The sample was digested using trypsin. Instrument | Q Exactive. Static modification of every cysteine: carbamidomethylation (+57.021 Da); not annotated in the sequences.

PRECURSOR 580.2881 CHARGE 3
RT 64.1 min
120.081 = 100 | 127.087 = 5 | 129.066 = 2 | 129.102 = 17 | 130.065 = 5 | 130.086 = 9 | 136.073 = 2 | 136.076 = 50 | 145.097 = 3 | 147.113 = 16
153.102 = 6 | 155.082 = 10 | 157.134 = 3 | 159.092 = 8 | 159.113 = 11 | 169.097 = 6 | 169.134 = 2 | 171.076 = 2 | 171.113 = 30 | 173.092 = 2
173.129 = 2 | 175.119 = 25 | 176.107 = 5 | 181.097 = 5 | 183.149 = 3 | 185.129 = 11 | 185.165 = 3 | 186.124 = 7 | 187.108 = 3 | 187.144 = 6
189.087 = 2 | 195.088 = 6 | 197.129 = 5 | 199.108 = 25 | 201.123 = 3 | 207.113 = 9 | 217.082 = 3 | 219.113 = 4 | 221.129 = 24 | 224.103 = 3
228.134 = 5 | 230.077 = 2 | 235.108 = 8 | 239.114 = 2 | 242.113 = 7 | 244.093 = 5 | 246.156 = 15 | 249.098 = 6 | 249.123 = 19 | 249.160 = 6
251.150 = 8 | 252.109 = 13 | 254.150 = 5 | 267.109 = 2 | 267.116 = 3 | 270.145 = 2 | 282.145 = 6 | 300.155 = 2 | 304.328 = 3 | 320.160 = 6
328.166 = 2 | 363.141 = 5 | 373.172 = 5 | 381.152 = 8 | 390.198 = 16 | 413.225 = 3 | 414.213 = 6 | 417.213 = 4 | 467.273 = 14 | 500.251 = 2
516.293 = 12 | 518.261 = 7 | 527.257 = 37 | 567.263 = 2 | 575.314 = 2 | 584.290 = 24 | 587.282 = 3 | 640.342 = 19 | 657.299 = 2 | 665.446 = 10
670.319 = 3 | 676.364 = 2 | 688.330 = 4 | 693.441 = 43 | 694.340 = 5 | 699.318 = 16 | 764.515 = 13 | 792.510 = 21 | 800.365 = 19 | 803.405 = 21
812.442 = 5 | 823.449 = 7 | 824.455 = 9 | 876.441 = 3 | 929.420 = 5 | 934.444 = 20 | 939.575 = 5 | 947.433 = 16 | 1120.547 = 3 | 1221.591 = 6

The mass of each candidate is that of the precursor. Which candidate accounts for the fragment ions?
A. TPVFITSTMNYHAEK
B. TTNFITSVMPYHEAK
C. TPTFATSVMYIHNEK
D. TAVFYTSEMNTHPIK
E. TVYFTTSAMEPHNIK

C
Matched b and y ions by option: 2 for A, 1 for B, 11 for C, 2 for D and 3 for E.

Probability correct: 0.99
Fragment annotation: 120.08 -> imm(F), 129.10 -> y1-H2O, 130.09 -> y1-NH3, 136.08 -> imm(Y), 147.11 -> y1, 171.11 -> a2, 181.10 -> b2-H2O, 199.11 -> b2, 282.15 -> b3-H2O, 300.16 -> b3, 320.16 -> TFA internal, 363.14 -> HNE-H2O internal, 373.17 -> y3-NH3, 381.15 -> HNE internal, 390.20 -> y3, 414.21 -> YIH internal, 417.21 -> PTFA internal, 500.25 -> b5-H2O, 518.26 -> b5, 527.26 -> y4, 640.34 -> y5, 688.33 -> b7-H2O, 803.41 -> y6, 934.44 -> y7, 1120.55 -> y9, 1221.59 -> y10